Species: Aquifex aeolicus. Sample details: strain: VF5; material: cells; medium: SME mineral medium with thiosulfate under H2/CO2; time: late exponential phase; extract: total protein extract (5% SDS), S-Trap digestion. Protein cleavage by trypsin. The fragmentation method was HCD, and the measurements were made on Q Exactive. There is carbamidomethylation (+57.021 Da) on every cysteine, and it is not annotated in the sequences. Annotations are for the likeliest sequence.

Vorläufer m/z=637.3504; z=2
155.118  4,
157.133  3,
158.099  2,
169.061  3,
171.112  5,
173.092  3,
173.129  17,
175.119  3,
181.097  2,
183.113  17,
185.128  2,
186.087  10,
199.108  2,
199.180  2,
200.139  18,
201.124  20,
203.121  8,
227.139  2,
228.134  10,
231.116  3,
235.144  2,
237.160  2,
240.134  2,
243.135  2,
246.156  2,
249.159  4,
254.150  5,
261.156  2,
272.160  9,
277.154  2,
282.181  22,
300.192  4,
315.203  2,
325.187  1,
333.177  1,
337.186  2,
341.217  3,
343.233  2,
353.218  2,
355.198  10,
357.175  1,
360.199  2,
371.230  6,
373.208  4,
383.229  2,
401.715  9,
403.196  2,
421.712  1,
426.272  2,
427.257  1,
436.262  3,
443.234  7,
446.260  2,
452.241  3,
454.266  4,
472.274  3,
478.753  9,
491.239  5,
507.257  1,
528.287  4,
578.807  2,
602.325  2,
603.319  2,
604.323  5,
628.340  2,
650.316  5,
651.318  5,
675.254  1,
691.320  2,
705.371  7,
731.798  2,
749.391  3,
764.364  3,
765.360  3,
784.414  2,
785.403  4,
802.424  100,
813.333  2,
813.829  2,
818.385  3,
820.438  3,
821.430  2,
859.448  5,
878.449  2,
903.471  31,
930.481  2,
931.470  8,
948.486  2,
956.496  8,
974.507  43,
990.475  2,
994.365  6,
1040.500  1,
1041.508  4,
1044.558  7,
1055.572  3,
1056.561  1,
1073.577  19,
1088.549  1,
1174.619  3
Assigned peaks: y1 = 175.119; y2 = 246.156; y3 = 360.199; y4 = 491.239; y5 = 604.323; y6 = 705.371; y7 = 802.424; y7++ = 401.715; y8 = 903.471; y8++ = 452.241; y9 = 974.507; y10 = 1073.577; y11 = 1174.619; b2 = 201.124; b3 = 300.192; b4 = 371.230; b5 = 472.274; y7-H2O = 784.414; y7-NH3 = 785.403; y8-H2O++ = 443.234; y9-H2O = 956.496; y9-H2O++ = 478.753; y10-H2O = 1055.572; y10-H2O++ = 528.287; y11-H2O++ = 578.807; b2-H2O = 183.113; b3-H2O = 282.181; b4-H2O = 353.218; b5-H2O = 454.266; a2 = 173.129; a4 = 343.233; prec-H2O++ = 628.340; VA internal = 171.112; AT internal = 173.092; TP-H2O internal = 181.097; NA internal = 186.087; TP internal = 199.108; TVA-H2O internal = 254.150; TVA internal = 272.160; TVAT internal = 373.208
Best match: VTVATPTLMNAR - 99%
Mods: none; Calculated monoisotopic mass: 1272.6860 Da; Precursor mass error: +0.2 ppm; Intensity explained: 68%; Protein match: Ribonucleoside-diphosphate reductase subunit alpha (nrdA, O66503); Residues: 215-226; Organism: Aquifex aeolicus; Order not shown by the fragments: none